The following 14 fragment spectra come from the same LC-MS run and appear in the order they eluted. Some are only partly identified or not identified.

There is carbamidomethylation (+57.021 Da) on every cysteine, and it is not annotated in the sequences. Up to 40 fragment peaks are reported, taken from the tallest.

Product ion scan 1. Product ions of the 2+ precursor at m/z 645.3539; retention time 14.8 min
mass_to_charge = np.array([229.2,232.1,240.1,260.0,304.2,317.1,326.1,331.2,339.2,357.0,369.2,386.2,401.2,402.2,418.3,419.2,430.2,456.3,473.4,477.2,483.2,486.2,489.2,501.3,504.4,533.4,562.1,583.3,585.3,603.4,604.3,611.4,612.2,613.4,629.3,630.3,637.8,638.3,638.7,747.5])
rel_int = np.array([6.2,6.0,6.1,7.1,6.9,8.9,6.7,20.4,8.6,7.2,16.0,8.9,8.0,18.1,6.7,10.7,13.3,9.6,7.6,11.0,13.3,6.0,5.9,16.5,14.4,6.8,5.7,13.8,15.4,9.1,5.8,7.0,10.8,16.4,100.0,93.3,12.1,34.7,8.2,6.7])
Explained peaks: nothing assigned
Leading candidate: none found
Measured neutral mass: 1288.693 Da

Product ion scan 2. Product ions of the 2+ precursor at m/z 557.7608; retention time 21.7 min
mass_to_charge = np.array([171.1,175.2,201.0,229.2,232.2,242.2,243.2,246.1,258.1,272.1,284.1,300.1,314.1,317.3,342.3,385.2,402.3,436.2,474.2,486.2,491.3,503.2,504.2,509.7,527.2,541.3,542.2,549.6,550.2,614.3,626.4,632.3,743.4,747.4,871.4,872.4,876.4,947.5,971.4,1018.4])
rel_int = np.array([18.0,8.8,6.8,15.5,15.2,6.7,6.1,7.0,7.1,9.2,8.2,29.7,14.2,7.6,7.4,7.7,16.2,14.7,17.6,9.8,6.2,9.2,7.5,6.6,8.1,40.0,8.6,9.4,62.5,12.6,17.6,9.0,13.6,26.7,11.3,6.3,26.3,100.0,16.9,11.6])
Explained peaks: nothing assigned
Leading candidate: unidentified
Measured neutral mass: 1113.507 Da

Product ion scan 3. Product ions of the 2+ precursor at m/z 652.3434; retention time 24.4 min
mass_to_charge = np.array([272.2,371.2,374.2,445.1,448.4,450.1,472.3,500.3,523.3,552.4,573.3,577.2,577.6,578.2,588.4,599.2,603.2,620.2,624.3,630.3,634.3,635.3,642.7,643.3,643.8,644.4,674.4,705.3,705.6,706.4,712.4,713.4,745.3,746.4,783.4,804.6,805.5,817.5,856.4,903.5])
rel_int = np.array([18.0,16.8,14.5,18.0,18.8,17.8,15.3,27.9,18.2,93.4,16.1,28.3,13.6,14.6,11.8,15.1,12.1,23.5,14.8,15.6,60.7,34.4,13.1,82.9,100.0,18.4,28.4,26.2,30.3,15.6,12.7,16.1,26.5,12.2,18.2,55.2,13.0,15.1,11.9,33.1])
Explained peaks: nothing assigned
Leading candidate: unassigned
Measured neutral mass: 1302.672 Da

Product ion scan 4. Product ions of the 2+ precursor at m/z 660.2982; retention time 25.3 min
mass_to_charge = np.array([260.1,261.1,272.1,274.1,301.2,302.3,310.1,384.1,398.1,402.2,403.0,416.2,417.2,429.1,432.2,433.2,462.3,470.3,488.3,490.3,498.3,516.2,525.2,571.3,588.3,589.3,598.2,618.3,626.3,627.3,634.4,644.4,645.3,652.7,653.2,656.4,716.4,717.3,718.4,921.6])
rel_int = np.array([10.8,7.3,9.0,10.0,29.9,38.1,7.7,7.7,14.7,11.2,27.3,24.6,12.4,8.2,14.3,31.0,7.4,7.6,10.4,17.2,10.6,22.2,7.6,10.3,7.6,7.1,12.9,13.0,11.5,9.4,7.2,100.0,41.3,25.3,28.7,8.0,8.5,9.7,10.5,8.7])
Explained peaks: nothing assigned
Leading candidate: unidentified
Measured neutral mass: 1318.582 Da

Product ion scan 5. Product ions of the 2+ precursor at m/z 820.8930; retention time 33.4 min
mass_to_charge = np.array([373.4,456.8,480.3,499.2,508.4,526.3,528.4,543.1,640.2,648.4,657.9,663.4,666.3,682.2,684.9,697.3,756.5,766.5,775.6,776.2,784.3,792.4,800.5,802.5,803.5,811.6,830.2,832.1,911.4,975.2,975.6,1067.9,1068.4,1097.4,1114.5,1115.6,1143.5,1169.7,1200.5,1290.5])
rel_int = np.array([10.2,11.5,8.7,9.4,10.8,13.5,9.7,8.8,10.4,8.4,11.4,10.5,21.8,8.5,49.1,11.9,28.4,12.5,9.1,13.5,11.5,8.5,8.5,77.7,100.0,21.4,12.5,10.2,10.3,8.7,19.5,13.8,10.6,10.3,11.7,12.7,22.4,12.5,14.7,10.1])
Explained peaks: 663.4: y7, 975.6: y10, 1143.5: y12, 1200.5: y13, 684.9: y15 2+, 666.3: b8, 480.3: b6-H2O, 648.4: b8-H2O
Leading candidate: SANPAGPAPSQSGGLDSK [probable]
Mods: none | Matched intensity: 23% | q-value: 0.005 | Taxon: Prymnesium parvum | Measured neutral mass: 1639.771 Da

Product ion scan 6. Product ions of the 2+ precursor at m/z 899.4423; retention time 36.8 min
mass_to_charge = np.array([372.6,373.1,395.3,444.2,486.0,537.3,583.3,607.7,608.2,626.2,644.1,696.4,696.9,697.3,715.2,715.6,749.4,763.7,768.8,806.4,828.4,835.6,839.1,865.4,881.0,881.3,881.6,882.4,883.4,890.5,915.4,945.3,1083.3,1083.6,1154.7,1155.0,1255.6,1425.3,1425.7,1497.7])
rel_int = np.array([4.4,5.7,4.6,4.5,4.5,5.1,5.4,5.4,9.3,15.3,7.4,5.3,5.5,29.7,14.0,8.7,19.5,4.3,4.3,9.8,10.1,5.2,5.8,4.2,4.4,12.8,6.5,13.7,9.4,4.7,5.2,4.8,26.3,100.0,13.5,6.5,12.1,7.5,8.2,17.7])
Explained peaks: nothing assigned
Leading candidate: unassigned
Measured neutral mass: 1796.870 Da

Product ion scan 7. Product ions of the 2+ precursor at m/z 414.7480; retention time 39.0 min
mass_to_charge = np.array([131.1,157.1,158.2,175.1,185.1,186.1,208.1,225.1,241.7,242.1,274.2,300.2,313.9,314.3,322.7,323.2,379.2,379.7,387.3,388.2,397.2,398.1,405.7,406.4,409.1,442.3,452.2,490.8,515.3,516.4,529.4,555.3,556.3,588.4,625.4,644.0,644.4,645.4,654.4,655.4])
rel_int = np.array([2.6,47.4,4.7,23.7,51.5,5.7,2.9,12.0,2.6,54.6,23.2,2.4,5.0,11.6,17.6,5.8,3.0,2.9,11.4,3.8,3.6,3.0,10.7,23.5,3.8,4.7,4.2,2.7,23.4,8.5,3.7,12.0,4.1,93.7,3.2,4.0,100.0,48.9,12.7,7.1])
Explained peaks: 175.1: y1, 274.2: y2, 387.3: y3, 515.3: y4, 644.4: y5, 322.7: y5 2+, 379.2: y6 2+, 185.1: b2, 314.3: b3, 442.3: b4, 555.3: b5, 654.4: b6, 157.1: a2, 405.7: p-H2O 2+, 388.2: y3 isotope, 516.4: y4 isotope, 556.3: b5 isotope, 645.4: y5 isotope, 655.4: b6 isotope
Leading candidate: AIEQIVR [probable]
Mods: none | Matched intensity: 63% | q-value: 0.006 | Measured neutral mass: 827.481 Da

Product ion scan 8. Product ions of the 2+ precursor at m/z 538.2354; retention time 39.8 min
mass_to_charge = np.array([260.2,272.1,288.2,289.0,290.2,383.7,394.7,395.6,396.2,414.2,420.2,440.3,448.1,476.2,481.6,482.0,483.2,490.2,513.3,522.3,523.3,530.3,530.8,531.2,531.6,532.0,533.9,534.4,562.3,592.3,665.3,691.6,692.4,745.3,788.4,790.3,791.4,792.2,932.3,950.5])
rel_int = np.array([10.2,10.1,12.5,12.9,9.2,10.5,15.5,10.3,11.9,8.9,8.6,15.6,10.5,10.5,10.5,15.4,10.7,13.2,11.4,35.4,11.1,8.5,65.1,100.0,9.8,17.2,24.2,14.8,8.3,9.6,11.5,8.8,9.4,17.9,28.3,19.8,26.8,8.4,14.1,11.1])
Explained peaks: nothing assigned
Leading candidate: not identified
Measured neutral mass: 1074.456 Da

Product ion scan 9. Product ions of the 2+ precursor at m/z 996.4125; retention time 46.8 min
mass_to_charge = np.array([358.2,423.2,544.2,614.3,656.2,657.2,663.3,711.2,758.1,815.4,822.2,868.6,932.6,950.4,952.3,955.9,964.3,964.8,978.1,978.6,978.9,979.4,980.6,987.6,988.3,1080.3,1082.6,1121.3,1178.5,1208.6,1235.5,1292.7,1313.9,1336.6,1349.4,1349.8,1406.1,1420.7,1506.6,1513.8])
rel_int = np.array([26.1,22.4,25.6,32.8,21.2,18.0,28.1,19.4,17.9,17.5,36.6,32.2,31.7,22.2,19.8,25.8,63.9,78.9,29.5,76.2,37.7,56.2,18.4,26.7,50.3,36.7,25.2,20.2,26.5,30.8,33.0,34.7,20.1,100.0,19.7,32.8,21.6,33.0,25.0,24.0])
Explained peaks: nothing assigned
Leading candidate: no confident match
Measured neutral mass: 1990.810 Da

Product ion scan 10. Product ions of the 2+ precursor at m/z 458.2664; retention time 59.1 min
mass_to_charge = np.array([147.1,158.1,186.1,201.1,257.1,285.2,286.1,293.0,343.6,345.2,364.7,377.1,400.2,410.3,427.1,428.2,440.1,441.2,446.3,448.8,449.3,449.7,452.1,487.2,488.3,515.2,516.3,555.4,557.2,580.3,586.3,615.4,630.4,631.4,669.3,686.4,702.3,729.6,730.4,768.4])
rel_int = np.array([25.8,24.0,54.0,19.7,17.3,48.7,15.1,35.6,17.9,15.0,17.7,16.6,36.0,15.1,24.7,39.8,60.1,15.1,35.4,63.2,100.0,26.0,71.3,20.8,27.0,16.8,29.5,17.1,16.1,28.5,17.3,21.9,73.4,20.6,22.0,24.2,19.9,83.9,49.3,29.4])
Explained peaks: nothing assigned
Leading candidate: none found
Measured neutral mass: 914.518 Da

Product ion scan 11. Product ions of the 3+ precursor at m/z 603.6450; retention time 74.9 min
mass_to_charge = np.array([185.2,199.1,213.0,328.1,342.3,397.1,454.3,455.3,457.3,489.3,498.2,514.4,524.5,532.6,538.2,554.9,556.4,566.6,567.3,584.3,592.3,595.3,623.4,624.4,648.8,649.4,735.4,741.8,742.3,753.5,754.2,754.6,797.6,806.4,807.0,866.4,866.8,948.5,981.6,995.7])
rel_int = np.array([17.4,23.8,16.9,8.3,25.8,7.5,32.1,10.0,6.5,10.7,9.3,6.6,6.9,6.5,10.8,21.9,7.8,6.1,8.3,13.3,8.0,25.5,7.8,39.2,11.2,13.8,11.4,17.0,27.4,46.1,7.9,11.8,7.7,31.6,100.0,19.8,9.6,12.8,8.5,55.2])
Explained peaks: nothing assigned
Leading candidate: unidentified
Measured neutral mass: 1807.913 Da

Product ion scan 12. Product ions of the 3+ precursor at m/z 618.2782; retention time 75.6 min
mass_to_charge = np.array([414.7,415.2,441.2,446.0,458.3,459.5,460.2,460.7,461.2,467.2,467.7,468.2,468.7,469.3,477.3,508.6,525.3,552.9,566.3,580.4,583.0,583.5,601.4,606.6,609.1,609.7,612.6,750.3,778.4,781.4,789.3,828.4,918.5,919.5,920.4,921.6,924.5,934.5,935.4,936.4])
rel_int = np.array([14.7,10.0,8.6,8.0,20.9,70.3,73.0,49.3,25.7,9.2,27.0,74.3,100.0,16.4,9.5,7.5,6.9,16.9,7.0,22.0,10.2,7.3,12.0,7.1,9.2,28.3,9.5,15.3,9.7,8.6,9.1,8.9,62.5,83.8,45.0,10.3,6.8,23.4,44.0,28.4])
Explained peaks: nothing assigned
Leading candidate: no peptide assigned
Measured neutral mass: 1851.813 Da

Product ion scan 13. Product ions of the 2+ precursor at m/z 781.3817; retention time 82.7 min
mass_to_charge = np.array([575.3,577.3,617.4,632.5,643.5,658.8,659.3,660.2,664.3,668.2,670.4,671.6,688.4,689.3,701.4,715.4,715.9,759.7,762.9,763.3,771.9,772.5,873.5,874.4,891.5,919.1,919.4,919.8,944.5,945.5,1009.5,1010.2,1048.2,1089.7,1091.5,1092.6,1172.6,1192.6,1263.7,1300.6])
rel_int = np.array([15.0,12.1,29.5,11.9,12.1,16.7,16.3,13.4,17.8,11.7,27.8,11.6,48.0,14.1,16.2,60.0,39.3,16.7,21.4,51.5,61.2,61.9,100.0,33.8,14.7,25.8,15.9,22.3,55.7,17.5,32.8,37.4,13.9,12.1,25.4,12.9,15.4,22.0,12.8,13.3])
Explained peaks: nothing assigned
Leading candidate: unidentified
Measured neutral mass: 1560.749 Da

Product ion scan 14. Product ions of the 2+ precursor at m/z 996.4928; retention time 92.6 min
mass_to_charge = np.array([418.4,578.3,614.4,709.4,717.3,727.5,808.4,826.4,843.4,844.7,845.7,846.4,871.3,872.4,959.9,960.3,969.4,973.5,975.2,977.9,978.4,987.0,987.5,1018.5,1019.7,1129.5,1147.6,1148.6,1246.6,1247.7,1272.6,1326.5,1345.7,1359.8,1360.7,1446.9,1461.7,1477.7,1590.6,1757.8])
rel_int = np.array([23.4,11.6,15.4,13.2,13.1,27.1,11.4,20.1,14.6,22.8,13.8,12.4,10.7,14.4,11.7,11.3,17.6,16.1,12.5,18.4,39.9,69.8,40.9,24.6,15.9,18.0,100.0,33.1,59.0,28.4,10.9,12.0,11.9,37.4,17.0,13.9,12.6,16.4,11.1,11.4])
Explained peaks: nothing assigned
Leading candidate: no confident match
Measured neutral mass: 1990.971 Da

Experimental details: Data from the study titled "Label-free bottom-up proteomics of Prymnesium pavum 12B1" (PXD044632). Taxonomy: Prymnesium parvum. Bottom-up label-free proteomics of the haptophyte alga Prymnesium parvum strain 12B1, aimed at finding tryptic peptides that confirm expression of the putative giant PKZILLA polyketide synthase proteins. One cell pellet was digested and injected three times as technical replicates. Recorded for this sample: strain: 12B1; material: lyophilized cell pellet; extract: tryptic peptides (urea/SDS lysate). The digest was prepared with trypsin. Run on Orbitrap Fusion, fragmented with CID. Fragments were measured at unit resolution, so match them within 0.5 m/z.